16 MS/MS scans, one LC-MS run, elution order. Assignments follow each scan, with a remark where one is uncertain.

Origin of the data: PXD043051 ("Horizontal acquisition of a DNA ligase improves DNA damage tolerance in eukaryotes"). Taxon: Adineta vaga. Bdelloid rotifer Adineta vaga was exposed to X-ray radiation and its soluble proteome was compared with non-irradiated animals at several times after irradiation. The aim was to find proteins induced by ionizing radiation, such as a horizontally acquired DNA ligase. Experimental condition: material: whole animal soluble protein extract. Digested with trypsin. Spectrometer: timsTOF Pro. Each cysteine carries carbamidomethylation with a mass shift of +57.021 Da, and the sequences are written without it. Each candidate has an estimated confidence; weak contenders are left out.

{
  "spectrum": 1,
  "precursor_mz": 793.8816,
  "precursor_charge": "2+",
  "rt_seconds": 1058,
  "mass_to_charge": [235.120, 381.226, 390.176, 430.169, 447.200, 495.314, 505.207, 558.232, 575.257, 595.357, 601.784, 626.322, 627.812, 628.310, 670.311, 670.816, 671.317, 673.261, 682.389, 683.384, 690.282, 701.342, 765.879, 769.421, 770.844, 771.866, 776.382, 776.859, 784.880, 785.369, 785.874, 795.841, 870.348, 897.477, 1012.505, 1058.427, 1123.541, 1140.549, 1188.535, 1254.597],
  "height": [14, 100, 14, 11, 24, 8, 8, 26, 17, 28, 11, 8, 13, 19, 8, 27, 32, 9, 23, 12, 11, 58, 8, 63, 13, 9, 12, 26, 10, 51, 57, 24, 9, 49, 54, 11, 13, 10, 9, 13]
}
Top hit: GQFNQDQSSTLPHK
Confidence in the match: 99%
Lower-ranked matches: none close
Annotated peaks: 381.23 (y(3)), 769.42 (y(7)), 701.34 (y(12) 2+), 785.87 (p-NH3 2+ 13C), 1012.51 (y(9)), 785.37 (p-NH3 2+), 897.48 (y(8)), 595.36 (y(5)), 558.23 (b(5)-NH3), 447.20 (b(4)), 682.39 (y(6)), 628.31 (y(11) 2+ 13C), 575.26 (b(5)), 390.18 (internal QFN), 235.12 (internal PH), 1123.54 (y(10)-NH3), 627.81 (y(11) 2+), 1254.60 (y(11)), 430.17 (b(4)-NH3), 690.28 (b(6)), 784.88 (p-H2O 2+), 1140.55 (y(10)), 1188.54 (b(11)-H2O), 673.26 (b(6)-NH3), 505.21 (internal FNQD)

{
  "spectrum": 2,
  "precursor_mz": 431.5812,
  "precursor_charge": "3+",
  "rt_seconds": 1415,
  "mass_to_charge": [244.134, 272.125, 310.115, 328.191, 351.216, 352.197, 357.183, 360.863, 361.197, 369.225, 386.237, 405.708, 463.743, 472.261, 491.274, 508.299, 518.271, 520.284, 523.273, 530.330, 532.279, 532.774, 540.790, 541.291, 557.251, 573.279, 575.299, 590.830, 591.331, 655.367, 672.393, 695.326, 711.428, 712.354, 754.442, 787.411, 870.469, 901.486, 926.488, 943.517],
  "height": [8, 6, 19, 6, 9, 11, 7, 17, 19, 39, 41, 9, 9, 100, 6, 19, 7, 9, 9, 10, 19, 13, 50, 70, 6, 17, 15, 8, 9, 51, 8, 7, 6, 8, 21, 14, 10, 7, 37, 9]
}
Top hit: LVHGDVFRPPR
Confidence in the match: 99%
Lower-ranked matches: none close
Annotated peaks: 472.26 (y(8) 2+), 655.37 (y(5)-NH3), 540.79 (y(9) 2+), 386.24 (y(6) 2+), 369.23 (y(3)), 926.49 (y(8)-NH3), 754.44 (y(6)-NH3), 508.30 (y(4)-NH3), 310.12 (internal HGD), 361.20 (y(9) 3+ 13C), 532.28 (y(9)-NH3 2+), 360.86 (y(9) 3+), 352.20 (y(3)-NH3), 351.22 (y(3)-H2O), 463.74 (y(8)-NH3 2+), 943.52 (y(8)), 672.39 (y(5)), 518.27 (internal DVFR), 328.19 (y(5)-NH3 2+), 272.13 (internal GDV)

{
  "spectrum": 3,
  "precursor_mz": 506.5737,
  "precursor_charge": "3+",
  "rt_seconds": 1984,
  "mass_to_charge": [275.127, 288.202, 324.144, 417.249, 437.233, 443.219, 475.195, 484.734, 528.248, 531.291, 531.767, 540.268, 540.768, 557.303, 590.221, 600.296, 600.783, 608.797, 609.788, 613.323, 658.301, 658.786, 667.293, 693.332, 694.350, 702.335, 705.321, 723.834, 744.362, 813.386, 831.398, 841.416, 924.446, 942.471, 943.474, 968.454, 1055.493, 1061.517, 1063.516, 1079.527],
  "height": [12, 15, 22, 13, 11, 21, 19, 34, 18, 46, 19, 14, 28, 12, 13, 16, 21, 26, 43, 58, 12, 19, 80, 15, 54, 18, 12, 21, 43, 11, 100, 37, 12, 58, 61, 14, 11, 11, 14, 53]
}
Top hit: ALDYSHSMGIMHR
Confidence in the match: 99%
Lower-ranked matches: none close
Annotated peaks: 831.40 (y(7)), 667.29 (y(11) 2+), 613.32 (y(5)), 744.36 (y(6)), 609.79 (y(10) 2+), 484.73 (y(8) 2+), 443.22 (y(3)), 600.78 (y(10)-H2O 2+), 723.83 (y(12) 2+), 658.79 (y(11)-NH3 2+), 475.20 (internal YSHS), 528.25 (y(9) 2+), 968.45 (y(8)), 813.39 (y(7)-H2O), 1055.49 (y(9))

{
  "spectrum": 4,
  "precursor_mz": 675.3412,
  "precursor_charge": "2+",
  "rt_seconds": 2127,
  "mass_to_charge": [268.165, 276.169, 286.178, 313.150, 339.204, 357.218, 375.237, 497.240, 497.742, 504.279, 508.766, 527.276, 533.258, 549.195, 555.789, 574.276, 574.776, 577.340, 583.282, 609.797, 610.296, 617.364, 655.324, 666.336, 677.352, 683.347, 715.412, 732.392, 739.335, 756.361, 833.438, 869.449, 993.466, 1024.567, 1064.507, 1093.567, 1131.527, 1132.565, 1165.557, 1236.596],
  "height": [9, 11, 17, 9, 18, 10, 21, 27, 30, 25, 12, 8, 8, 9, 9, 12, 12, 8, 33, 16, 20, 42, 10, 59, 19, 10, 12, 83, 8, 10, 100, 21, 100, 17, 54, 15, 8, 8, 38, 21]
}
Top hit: IATACTDIEVTR
Confidence in the match: 99%
Lower-ranked matches: none close
Annotated peaks: 833.44 (y(7)), 993.47 (y(8)), 732.39 (y(6)), 666.34 (p-H2O 2+), 1064.51 (y(9)), 617.36 (y(5)), 1165.56 (y(10)), 583.28 (y(10) 2+), 497.74 (y(8) 2+ 13C), 497.24 (y(8) 2+), 504.28 (y(4)), 1236.60 (y(11)), 375.24 (y(3)), 610.30 (y(11)-H2O 2+ 13C), 339.20 (b(4)-H2O), 286.18 (b(3)), 609.80 (y(11)-H2O 2+), 574.78 (y(10)-H2O 2+ 13C), 574.28 (y(10)-H2O 2+), 276.17 (y(2)), 357.22 (b(4)), 268.17 (b(3)-H2O)

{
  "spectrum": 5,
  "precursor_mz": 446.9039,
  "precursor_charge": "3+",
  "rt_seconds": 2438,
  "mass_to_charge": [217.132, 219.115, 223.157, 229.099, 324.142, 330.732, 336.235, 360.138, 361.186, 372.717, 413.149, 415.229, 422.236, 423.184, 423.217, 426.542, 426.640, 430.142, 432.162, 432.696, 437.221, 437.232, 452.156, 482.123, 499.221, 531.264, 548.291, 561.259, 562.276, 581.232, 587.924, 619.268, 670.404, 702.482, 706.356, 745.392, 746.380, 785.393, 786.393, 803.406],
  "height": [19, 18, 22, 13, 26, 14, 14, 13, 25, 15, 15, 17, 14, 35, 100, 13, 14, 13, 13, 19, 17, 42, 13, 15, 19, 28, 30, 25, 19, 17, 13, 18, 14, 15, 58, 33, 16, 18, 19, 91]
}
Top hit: VWHIPSAQCLK
Confidence in the match: 90%
Lower-ranked matches: none close
Annotated peaks: 423.22 (b(3)), 803.41 (y(7)), 706.36 (y(6)), 437.23 (internal WHI), 548.29 (y(4)), 531.26 (y(4)-NH3), 786.39 (y(7)-NH3), 785.39 (y(7)-H2O)

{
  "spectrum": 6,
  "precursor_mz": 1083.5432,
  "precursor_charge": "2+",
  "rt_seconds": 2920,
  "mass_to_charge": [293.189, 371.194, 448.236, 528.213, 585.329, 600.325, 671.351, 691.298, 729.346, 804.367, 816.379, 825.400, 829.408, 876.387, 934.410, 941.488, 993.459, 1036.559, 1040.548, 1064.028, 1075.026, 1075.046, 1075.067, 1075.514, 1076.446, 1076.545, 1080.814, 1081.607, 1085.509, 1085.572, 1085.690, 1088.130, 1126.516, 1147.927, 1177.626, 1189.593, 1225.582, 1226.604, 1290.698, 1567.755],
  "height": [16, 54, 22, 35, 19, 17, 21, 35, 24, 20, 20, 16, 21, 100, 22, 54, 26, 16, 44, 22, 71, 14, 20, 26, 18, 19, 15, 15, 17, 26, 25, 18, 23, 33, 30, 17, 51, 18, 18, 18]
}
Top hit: LEQITEQVVHIGQEDSANR
Confidence in the match: 90%
Lower-ranked matches: none close
Annotated peaks: 876.39 (y(8)), 1075.03 (p-NH3 2+), 371.19 (b(3)), 941.49 (b(8)), 1225.58 (y(11)), 1040.55 (b(9)), 691.30 (y(6)), 1177.63 (b(10)), 1126.52 (y(10)), 585.33 (b(5)), 1290.70 (b(11)), 825.40 (b(7)-NH3)

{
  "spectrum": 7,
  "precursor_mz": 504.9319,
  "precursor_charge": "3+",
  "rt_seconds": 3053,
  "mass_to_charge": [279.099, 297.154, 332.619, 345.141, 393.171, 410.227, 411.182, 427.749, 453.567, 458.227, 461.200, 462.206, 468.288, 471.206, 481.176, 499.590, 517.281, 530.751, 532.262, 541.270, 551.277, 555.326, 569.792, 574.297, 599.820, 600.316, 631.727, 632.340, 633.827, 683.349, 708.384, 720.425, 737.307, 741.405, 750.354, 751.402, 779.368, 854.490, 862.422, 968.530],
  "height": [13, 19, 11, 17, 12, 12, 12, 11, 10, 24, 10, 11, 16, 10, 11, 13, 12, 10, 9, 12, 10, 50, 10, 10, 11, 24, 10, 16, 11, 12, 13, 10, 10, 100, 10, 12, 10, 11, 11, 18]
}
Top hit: NTVTENLWSHLAK
Confidence in the match: 99%
Lower-ranked matches: none close
Annotated peaks: 741.41 (y(6)), 555.33 (y(5)), 458.23 (internal TENL), 297.15 (b(3)-H2O), 968.53 (y(8)), 345.14 (internal TEN), 599.82 (y(10) 2+), 427.75 (y(7) 2+), 854.49 (y(7))

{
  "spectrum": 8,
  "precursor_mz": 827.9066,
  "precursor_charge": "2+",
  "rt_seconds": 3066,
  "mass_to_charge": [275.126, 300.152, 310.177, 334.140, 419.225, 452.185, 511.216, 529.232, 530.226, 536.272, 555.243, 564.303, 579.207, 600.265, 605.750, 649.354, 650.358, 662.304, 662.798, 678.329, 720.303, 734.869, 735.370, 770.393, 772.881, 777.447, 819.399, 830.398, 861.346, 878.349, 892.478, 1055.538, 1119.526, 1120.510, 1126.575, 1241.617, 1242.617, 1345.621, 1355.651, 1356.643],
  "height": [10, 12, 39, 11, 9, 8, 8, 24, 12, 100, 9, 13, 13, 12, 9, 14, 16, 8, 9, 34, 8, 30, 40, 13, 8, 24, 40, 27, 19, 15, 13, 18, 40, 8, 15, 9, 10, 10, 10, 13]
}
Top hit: DAINDAYDKLPEYK
Confidence in the match: 99%
Lower-ranked matches: none close
Annotated peaks: 536.27 (y(4)), 735.37 (y(12) 2+ 13C), 1119.53 (b(10)), 819.40 (p-NH3 2+), 310.18 (y(2)), 678.33 (y(11) 2+), 734.87 (y(12) 2+), 777.45 (y(6)), 529.23 (b(5)), 1055.54 (y(8)), 878.35 (b(8)), 1126.58 (y(9)), 649.35 (y(5)), 1356.64 (y(11) 13C), 892.48 (y(7)), 770.39 (y(13) 2+), 300.15 (b(3)), 600.27 (b(6)), 1242.62 (y(10) 13C), 1345.62 (b(12)), 1355.65 (y(11)), 1241.62 (y(10)), 511.22 (b(5)-H2O)

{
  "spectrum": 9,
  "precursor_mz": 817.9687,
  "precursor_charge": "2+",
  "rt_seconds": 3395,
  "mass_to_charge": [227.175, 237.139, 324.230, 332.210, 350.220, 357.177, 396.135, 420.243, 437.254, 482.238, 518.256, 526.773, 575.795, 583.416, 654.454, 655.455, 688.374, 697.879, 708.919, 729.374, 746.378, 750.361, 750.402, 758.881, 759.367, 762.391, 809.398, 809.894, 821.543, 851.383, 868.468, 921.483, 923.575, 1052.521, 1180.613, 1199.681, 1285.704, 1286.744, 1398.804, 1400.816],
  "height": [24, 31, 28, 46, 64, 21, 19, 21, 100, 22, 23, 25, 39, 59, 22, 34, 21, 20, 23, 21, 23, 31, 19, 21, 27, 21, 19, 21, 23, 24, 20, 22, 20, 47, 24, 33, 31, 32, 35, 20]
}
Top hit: HVISPCSSIAPILIK
Confidence in the match: 90%
Lower-ranked matches: none close
Annotated peaks: 437.25 (b(4)), 350.22 (b(3)), 583.42 (y(5)), 1052.52 (b(10)), 332.21 (b(3)-H2O), 1398.80 (y(13)), 1285.70 (y(12)), 237.14 (b(2)), 324.23 (internal PIL), 526.77 (b(10) 2+), 227.18 (internal IL), 482.24 (b(9)-H2O 2+), 654.45 (y(6)), 688.37 (b(13) 2+), 923.58 (y(9)-H2O)

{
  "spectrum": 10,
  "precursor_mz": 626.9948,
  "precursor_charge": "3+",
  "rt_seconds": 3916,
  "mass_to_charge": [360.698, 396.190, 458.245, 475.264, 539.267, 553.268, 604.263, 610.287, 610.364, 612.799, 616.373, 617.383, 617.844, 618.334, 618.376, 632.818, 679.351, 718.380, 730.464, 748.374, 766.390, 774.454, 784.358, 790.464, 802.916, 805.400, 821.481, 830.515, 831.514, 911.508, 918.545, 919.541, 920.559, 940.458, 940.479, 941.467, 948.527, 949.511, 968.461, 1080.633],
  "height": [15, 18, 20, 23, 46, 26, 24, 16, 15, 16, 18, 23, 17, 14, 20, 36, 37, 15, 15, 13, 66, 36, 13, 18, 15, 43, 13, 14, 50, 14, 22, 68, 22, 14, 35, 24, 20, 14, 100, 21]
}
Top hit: IREWYGYHFPELIR
Confidence in the match: 90%
Lower-ranked matches: none close
Annotated peaks: 968.46 (b(7)), 805.40 (b(6)), 774.45 (y(6)), 553.27 (b(8) 2+), 610.36 (y(5)-NH3), 911.51 (y(7)), 748.37 (b(5))

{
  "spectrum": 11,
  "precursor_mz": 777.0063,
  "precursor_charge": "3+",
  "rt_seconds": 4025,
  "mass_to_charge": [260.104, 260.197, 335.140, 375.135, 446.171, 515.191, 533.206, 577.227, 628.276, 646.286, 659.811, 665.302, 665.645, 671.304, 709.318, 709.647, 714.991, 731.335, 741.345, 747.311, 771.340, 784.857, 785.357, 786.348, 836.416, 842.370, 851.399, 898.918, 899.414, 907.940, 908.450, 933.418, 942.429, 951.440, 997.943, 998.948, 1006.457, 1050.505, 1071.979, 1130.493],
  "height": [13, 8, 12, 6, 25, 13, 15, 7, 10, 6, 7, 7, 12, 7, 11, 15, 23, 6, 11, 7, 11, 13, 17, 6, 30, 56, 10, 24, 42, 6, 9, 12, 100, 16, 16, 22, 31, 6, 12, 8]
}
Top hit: ADMQSIDSYMHVDPYSNDIK
Confidence in the match: 99%
Lower-ranked matches: none close
Annotated peaks: 942.43 (y(16) 2+), 842.37 (y(14) 2+), 899.41 (y(15) 2+ 13C), 1006.46 (y(17) 2+), 836.42 (y(7)), 446.17 (b(4)), 898.92 (y(15) 2+), 714.99 (y(18) 3+), 785.36 (y(13) 2+ 13C), 951.44 (y(8)), 997.94 (y(17)-NH3 2+), 533.21 (b(5)), 784.86 (y(13) 2+), 515.19 (b(5)-H2O), 1071.98 (y(18) 2+), 771.34 (p-NH3 3+), 741.35 (y(12) 2+), 628.28 (b(6)-H2O), 260.20 (y(2)), 747.31 (b(13) 2+), 671.30 (y(17) 3+), 659.81 (y(11) 2+), 577.23 (internal PYSND), 1050.51 (y(9)), 646.29 (b(6)), 375.14 (internal DMQ)

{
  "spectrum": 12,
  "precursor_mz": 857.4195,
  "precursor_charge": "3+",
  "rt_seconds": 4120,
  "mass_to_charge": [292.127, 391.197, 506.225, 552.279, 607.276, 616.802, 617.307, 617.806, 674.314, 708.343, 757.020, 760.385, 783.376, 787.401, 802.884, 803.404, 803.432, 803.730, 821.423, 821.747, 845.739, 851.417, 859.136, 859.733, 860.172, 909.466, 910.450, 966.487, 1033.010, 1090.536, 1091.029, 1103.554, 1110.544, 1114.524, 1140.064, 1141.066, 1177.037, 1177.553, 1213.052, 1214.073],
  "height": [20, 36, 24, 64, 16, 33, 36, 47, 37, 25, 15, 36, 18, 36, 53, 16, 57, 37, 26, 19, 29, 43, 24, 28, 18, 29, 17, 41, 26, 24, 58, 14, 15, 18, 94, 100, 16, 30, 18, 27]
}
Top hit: YQVDTFKDILDEHYETLNQAK
Confidence in the match: 99%
Lower-ranked matches: none close
Annotated peaks: 1140.06 (y(19) 2+), 552.28 (y(9) 2+), 1091.03 (y(18) 2+ 13C), 803.43 (y(7)), 802.88 (b(13) 2+), 617.81 (y(10) 2+ 13C2), 851.42 (p-H2O 3+), 966.49 (y(8)), 674.31 (y(11) 2+), 787.40 (y(13) 2+), 391.20 (b(3)), 617.31 (y(10) 2+ 13C), 616.80 (y(10) 2+), 1033.01 (y(17) 2+), 1090.54 (y(18) 2+), 506.23 (b(4)), 292.13 (b(2)), 1177.04 (b(19) 2+), 607.28 (b(5)), 1110.54 (b(9)), 1103.55 (y(9))

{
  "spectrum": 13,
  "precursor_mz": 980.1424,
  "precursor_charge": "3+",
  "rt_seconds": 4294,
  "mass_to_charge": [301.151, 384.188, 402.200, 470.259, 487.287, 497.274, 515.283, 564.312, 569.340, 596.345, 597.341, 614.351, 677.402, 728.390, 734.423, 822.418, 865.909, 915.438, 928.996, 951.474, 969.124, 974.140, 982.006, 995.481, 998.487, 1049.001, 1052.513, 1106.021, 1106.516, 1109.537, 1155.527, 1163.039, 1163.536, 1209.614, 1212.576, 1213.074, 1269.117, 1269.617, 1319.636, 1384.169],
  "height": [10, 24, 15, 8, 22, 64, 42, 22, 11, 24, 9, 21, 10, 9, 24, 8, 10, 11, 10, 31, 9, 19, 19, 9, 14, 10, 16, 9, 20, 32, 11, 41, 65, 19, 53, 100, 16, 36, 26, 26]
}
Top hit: ATGASIVNDTADLKEEDVGTGCGLFEIR
Confidence in the match: 90%
Lower-ranked matches: none close
Annotated peaks: 1212.58 (b(13)-NH3), 1109.54 (y(10)), 951.47 (y(8)), 1319.64 (y(24) 2+), 734.42 (y(6)), 564.31 (y(4)), 974.14 (p-H2O 3+), 1052.51 (y(9)), 915.44 (b(18) 2+), 865.91 (b(17) 2+), 301.15 (b(4)), 677.40 (y(5))

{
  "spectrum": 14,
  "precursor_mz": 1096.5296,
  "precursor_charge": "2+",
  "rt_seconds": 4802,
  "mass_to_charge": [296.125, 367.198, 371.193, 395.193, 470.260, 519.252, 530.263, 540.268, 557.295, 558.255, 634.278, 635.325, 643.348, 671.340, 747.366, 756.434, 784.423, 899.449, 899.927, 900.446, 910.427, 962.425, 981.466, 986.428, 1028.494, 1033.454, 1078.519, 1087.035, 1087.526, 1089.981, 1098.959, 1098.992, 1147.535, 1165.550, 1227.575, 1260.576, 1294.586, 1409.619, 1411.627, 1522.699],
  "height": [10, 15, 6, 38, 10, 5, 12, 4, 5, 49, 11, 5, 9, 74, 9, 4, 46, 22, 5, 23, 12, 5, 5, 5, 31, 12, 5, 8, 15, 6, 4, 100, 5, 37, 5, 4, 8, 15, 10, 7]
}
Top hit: QELVTLFTNLANDEQDSVR
Confidence in the match: 90%
Lower-ranked matches: none close
Annotated peaks: 1087.53 (p-H2O 2+), 1033.45 (y(9)), 470.26 (b(4)), 371.19 (b(3)), 962.43 (y(8)), 1260.58 (y(11))

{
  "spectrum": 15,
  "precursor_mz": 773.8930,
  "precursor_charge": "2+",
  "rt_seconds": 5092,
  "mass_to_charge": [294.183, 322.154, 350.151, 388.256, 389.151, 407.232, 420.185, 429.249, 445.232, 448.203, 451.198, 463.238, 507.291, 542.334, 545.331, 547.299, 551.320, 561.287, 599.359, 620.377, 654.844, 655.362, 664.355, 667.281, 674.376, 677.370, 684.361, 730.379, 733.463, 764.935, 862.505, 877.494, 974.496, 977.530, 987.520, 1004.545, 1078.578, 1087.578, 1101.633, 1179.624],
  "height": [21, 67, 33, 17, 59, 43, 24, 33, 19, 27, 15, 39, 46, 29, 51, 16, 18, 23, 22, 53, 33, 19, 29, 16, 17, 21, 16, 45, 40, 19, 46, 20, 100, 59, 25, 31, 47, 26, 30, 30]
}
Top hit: CDLIEEIIIGEDK
Confidence in the match: 90%
Lower-ranked matches: none close
Annotated peaks: 389.15 (b(3)), 448.20 (y(4)), 561.29 (y(5)), 674.38 (y(6))

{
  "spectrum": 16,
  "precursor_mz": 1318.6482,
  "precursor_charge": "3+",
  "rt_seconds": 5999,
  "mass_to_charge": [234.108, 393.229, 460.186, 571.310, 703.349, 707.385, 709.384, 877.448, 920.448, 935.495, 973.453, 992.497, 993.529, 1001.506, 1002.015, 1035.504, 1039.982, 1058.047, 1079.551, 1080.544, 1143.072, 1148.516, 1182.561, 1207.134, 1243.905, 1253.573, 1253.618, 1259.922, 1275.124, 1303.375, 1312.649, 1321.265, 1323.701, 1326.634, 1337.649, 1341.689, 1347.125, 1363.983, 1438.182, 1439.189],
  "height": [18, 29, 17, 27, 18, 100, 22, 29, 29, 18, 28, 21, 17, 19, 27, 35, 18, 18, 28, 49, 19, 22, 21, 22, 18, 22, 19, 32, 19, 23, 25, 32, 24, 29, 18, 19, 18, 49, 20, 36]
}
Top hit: GVTFLFTDNEIKDEAFLEYMNNVLASGEVSNLFAR
Confidence in the match: 60%
Lower-ranked matches: other (prob. 40%)
Annotated peaks: 707.39 (y(6)), 1035.50 (b(18) 2+), 393.23 (y(3)), 1079.55 (y(10)), 1312.65 (p-H2O 3+), 1182.56 (b(20) 2+), 1438.18 (b(25) 2+), 935.50 (y(8))